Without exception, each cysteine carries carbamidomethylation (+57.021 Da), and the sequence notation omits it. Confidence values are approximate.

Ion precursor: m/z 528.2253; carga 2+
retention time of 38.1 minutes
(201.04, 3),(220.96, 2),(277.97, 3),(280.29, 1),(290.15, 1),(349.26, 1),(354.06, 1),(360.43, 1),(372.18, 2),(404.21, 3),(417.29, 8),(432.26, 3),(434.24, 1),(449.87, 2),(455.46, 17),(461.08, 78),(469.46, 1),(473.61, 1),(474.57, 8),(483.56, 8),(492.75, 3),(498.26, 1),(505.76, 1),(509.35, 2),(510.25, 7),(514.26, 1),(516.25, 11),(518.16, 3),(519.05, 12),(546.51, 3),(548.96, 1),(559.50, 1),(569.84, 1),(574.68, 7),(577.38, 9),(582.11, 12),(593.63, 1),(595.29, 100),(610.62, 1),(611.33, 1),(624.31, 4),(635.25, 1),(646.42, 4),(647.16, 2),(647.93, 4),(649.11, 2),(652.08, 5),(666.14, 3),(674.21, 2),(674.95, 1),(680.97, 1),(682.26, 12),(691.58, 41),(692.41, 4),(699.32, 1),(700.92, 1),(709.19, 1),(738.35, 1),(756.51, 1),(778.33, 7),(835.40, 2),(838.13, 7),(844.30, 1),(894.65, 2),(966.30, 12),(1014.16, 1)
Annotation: {"461.08": "y6", "778.33": "y9", "835.40": "y10", "277.97": "b3", "432.26": "b5", "595.29": "b6", "652.08": "b7", "838.13": "b9", "966.30": "b11", "201.04": "y3-NH3", "577.38": "b6-H2O", "519.05": "precursor-H2O++"}
Sequences that fit:
#1 GYGPGYGGEGAA	99%
Chemical formula: C46H62N12O17 | Precursor error: +0.4 ppm | Backbone bonds with an ion: 7 of 11 | Measured neutral mass: 1054.436 Da | Peptide ends: one end was not made by the enzyme | Residues the ladder does not order: G1-Y2, P4-G5, G8-E9, G10-A11

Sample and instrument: Sample source (organism): Nephila pilipes. Conditions of this sample: material: dragline silk. Cleaved with trypsin. MS/MS acquired on LTQ Orbitrap. Fragment masses are of low resolution, good to about 0.5 m/z.